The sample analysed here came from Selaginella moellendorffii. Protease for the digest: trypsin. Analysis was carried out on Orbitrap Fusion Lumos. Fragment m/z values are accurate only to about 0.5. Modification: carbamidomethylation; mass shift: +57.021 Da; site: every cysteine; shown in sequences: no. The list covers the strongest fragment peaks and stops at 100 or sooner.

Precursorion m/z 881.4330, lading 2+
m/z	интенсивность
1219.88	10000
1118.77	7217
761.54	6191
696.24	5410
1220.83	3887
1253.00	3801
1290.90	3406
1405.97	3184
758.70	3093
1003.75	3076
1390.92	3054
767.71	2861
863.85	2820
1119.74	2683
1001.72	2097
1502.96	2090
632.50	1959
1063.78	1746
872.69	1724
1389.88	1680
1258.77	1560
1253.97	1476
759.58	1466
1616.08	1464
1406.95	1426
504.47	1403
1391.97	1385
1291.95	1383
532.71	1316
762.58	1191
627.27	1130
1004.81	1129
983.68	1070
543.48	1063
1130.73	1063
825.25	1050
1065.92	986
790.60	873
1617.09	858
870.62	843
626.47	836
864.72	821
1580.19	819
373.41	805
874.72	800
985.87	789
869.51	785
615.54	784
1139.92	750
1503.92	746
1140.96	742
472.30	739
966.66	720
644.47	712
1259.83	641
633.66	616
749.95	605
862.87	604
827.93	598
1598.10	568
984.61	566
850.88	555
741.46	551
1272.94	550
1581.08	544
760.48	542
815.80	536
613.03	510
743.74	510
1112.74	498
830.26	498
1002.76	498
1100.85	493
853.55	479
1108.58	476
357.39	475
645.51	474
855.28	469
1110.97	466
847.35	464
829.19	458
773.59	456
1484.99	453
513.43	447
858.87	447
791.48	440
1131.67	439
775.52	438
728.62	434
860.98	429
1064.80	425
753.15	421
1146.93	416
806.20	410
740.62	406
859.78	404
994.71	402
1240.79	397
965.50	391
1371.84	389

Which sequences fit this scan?
LDQDATDEIEQMLLK
Match confidence: almost certain
Alternatives: none in contention

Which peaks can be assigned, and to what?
[(373.41, "y(3)"), (504.47, "y(4)"), (632.50, "y(5)"), (761.54, "y(6)"), (874.72, "y(7)"), (1003.75, "y(8)"), (1118.77, "y(9)"), (1219.88, "y(10)"), (1290.90, "y(11)"), (1405.97, "y(12)"), (767.71, "y(13)^2"), (825.25, "y(14)^2"), (357.39, "b(3)"), (472.30, "b(4)"), (543.48, "b(5)"), (644.47, "b(6)"), (1001.72, "b(9)"), (1130.73, "b(10)"), (1258.77, "b(11)"), (1389.88, "b(12)"), (1502.96, "b(13)"), (1616.08, "b(14)"), (615.54, "y(5)-NH3"), (743.74, "y(6)-H2O"), (985.87, "y(8)-H2O"), (1100.85, "y(9)-H2O"), (1272.94, "y(11)-H2O"), (758.70, "y(13)-H2O^2"), (626.47, "b(6)-H2O"), (741.46, "b(7)-H2O"), (870.62, "b(8)-H2O"), (983.68, "b(9)-H2O"), (1112.74, "b(10)-H2O"), (1240.79, "b(11)-H2O"), (1371.84, "b(12)-H2O"), (1484.99, "b(13)-H2O"), (1598.10, "b(14)-H2O"), (872.69, "precursor-H2O^2"), (633.66, "y(5) iso1"), (762.58, "y(6) iso1"), (1002.76, "b(9) iso1"), (1004.81, "y(8) iso1"), (1119.74, "y(9) iso1"), (1131.67, "b(10) iso1"), (1220.83, "y(10) iso1"), (1259.83, "b(11) iso1"), (1291.95, "y(11) iso1"), (1406.95, "y(12) iso1"), (1503.92, "b(13) iso1"), (1617.09, "b(14) iso1")]

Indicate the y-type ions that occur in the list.
y3, y4, y5, y6, y7, y8, y9, y10, y11, y12, y13 and y14.

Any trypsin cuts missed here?
No missed sites.

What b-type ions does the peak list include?
b3, b4, b5, b6, b9, b10, b11, b12, b13 and b14.